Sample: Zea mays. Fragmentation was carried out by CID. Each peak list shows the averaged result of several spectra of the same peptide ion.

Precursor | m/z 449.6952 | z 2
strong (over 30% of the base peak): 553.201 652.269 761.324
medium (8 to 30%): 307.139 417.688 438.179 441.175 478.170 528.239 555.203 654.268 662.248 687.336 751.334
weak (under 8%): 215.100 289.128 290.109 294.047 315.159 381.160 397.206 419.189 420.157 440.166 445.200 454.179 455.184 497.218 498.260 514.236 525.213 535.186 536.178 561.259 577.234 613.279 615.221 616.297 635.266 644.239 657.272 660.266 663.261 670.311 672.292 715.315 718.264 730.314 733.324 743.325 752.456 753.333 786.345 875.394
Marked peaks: 652.269: y5, 553.201: y4, 751.334: y6, 417.688: precursor-CH4SO 2+, 438.179: y3, 307.139: y2, 441.175: precursor-NH3 2+, 528.239: b5-CH4SO, 289.128: y2-H2O, 536.178: y4-NH3, 397.206: b4-CH4SO, 215.100: int VD, 733.324: y6-H2O, 290.109: y2-NH3, 535.186: y4-H2O, 445.200: int VVDM
Best match: M(ox)VVDMC(cam)K (confidence 99%)
Modifications: oxidation on M1 and carbamidomethylation on C6 | Explained intensity: 52% | Backbone bonds with an ion: 5 of 6 | Order not shown by the fragments: C6-K7